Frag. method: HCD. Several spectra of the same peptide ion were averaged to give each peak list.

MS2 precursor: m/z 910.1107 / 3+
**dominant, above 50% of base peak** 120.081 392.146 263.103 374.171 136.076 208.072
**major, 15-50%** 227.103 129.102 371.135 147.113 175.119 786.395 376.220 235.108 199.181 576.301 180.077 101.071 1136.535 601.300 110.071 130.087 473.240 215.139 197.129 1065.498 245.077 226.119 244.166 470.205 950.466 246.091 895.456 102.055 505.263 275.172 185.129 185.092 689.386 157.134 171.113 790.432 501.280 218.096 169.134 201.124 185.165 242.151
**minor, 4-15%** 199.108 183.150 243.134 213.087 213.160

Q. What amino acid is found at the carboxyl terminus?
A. Lysine, K.

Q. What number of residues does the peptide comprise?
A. 25 residues in total.

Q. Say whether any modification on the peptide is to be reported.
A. Yes, the peptide bears carbamidomethylation on C17.

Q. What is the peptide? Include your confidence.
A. FDEIPEFVQFAGVLADC[Carbamidomethyl]TLAETGAK
Posterior probability: 99%

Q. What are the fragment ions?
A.
147.113 y1
275.172 y3
376.220 y4
505.263 y5
576.301 y6
689.386 y7
790.432 y8
950.466 y9
1065.498 y10
1136.535 y11
263.103 b2
392.146 b3
129.102 y1-H2O
130.087 y1-NH3
201.124 y2-NH3
235.108 a2
374.171 int PEF
473.240 int PEFV
601.300 int PEFVQ
101.071 immonium Q
102.055 immonium E
120.081 immonium F

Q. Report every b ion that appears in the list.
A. b2 and b3.

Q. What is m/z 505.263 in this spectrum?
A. The peak at m/z 505.263 belongs to y5, i.e. the last 5 residues (ETGAK), charge 1+.

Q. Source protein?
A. ABC transporter ATP-binding protein ModF (modF, P31060), residues 195 to 219.

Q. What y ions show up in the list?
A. y1, y3, y4, y5, y6, y7, y8, y9, y10 and y11.